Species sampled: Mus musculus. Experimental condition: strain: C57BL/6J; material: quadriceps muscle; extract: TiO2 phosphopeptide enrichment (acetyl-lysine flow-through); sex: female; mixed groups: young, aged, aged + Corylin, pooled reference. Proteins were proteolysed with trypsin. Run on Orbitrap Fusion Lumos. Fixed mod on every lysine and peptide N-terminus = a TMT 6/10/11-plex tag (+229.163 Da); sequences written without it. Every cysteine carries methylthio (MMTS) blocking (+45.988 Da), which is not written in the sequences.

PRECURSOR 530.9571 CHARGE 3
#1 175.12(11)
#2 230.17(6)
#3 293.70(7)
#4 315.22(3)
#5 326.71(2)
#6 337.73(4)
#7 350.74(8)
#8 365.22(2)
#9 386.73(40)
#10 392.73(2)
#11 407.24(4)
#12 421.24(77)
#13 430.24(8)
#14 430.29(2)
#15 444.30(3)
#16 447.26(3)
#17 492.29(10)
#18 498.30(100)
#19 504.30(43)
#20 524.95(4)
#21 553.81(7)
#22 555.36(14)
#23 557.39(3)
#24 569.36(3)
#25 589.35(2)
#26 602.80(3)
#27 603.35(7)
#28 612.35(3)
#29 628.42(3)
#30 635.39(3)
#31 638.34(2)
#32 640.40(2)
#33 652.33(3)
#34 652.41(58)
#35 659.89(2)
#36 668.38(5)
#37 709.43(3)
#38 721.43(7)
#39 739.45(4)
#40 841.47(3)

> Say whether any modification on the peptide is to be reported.
Yes, record phosphorylation on S6.

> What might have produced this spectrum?
SLRADS[+79.9663]PPAVIR
Certainty: almost certain
Could also be: none

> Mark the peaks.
[(175.12, "y1"), (230.17, "intact tag"), (293.70, "b3^2"), (326.71, "y6^2"), (365.22, "int. PPAV"), (386.73, "b5^2"), (421.24, "b6-H3PO4^2"), (430.29, "b2"), (498.30, "precursor-H3PO4^3"), (524.95, "precursor-H2O^3"), (553.81, "b9-H3PO4^2"), (555.36, "y5"), (569.36, "b3-NH3"), (602.80, "b9^2"), (603.35, "b10-H3PO4^2"), (635.39, "y6-NH3"), (640.40, "b4-NH3"), (652.33, "b10^2"), (652.41, "y6"), (659.89, "b11-H3PO4^2"), (721.43, "y7-H3PO4"), (841.47, "b6-H3PO4")]

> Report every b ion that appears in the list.
b2, b3, b5, b9 and b10.

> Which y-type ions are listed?
y1, y5 and y6.

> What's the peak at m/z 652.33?
Assignment for m/z 652.33: b10^2, i.e. the first 10 residues (SLRADSPPAV), charge 2+.